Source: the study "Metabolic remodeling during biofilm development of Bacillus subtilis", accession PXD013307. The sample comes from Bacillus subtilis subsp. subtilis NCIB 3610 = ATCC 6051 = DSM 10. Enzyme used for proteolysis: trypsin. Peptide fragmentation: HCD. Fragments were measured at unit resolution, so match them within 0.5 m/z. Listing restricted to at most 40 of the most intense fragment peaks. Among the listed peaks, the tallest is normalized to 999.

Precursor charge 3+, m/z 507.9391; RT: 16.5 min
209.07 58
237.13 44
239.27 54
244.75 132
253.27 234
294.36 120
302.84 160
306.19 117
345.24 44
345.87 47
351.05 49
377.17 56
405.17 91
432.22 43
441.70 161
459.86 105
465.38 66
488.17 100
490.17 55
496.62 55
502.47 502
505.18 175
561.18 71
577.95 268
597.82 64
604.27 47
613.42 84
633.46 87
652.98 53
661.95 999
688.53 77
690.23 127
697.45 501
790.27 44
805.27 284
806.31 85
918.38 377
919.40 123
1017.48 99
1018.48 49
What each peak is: 661.95 (y11++), 697.45 (y12++), 918.38 (y7+), 805.27 (y6+), 577.95 (y9++), 253.27 (b5++), 505.18 (b5+), 441.70 (y11+++), 302.84 (b6++), 690.23 (y5+), 919.40 (y7+ M+1), 459.86 (y7++), 488.17 (b5-NH3+), 1017.48 (y8+), 806.31 (y6+ M+1), 613.42 (y10++), 561.18 (y4+), 465.38 (y12+++), 351.05 (b4-NH3+), 1018.48 (y8+ M+1), 604.27 (b6+), 432.22 (y3+)
Putative peptide: KAPAHVIDEEREK
Match confidence: 99%
Mods: none; Molecular formula: C65H108N20O22; Calculated mass: 1520.7947 Da; Intensity explained: 71%; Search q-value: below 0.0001; Measured neutral mass: 1520.795 Da; Order not shown by the fragments: R11-K13